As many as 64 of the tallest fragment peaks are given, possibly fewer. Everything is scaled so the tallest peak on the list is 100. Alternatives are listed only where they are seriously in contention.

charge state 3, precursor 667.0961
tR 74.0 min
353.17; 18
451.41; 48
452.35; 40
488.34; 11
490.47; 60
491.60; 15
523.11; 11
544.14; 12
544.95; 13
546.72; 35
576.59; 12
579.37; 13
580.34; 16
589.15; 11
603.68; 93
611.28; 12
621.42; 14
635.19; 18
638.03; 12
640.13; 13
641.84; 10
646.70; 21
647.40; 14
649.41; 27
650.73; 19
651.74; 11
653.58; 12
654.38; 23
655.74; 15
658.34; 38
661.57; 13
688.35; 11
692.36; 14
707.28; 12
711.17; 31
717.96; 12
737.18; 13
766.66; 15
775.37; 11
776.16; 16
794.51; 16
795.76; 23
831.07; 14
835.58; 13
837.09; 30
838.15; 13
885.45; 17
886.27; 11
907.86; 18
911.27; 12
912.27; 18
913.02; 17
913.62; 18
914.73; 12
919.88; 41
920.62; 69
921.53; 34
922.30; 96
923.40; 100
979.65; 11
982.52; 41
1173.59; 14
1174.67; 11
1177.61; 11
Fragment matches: y1 +K(tmtpro) (451.41), y2 +Q (579.37), y4 +QS (794.51), b3 +(tmtpro)-K(tmtpro)LE (979.65), b3^2+ (490.47), b4^2+ +I (546.72), b5^2+ +I (603.68), b7^2+ +QS (711.17), b8^2+ +Q (775.37), y3-NH3 (649.41)
Assignment: (tmtpro)-K(tmtpro)LEIIQSQK(tmtpro)
Confidence in the match: highly likely, 95%
Alternative assignments: none
Chemical formula: C72[13C]21H162N16[15N]6O24 | Mass error: +0.3 ppm | Backbone bonds with an ion: 5 of 8 | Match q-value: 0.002 | From protein: Tyrosine-protein phosphatase non-receptor type 6 (Ptpn6, P29351) | Residues: 522-530 | Measured neutral mass: 1998.266 Da | Order taken from the database: K1-E3, Q6-S7

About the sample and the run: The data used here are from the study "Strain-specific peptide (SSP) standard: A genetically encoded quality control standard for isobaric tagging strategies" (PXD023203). The analysed material came from Mus musculus. Experimental condition: material: liver; mixed channels: liver from 8 mouse strains (129S1/SvImJ, A/J, C57BL/6J, CAST/EiJ, NOD/ShiLtJ, NZO/HlLtJ, PWK/PhJ, WSB/EiJ). The digesting enzyme was trypsin. MS2 spectra: CID, acquired on Orbitrap Eclipse. Low-resolution MS/MS; allow 0.5 m/z on fragment masses.